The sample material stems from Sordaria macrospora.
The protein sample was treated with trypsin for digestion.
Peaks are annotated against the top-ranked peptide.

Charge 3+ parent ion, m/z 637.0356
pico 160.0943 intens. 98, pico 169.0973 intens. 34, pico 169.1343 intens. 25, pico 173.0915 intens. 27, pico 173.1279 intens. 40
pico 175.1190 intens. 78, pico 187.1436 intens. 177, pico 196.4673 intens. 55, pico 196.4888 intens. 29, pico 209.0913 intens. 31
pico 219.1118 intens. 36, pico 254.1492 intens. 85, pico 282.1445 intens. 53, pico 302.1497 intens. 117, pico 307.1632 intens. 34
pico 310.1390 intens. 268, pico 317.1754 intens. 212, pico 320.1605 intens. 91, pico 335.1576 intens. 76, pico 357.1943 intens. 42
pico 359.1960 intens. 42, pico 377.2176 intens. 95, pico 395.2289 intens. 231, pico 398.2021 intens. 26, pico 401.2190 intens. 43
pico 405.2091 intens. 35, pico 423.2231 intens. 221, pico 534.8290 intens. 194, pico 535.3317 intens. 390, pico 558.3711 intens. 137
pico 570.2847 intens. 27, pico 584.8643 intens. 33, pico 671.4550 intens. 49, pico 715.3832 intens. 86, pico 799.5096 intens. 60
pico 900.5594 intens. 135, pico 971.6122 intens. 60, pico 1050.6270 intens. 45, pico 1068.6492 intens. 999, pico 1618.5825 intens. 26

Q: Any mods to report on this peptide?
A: Yes, the peptide bears cyclisation to pyroglutamate on the N-terminus.

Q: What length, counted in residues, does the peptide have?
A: It contains 18 residues.

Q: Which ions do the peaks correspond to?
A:
  169.10 int. PA
  173.09 int. AT
  175.12 y1
  209.09 b2
  219.11 int. FA
  282.14 a3
  302.15 int. FAT-H2O
  310.14 b3
  320.16 int. FAT
  395.23 a4
  398.20 int. PATQ
  405.21 b4-H2O
  423.22 b4
  534.83 y10++
  558.37 y5
  671.46 y6
  799.51 y7
  900.56 y8
  1068.65 y10

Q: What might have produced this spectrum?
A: (pyro)-QPTLFATVPATQIAALKR (confidence 99%)

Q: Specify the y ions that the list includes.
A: y1, y5, y6, y7, y8 and y10.

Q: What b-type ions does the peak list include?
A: b2, b3 and b4.

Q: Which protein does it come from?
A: Spindle assembly checkpoint component MAD1 (SMACR_01182, A0A8S8ZX44), residues 660 to 677.

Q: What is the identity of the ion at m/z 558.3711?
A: The ion at m/z 558.3711 is y5, corresponding to the last 5 residues (AALKR), charge 1+.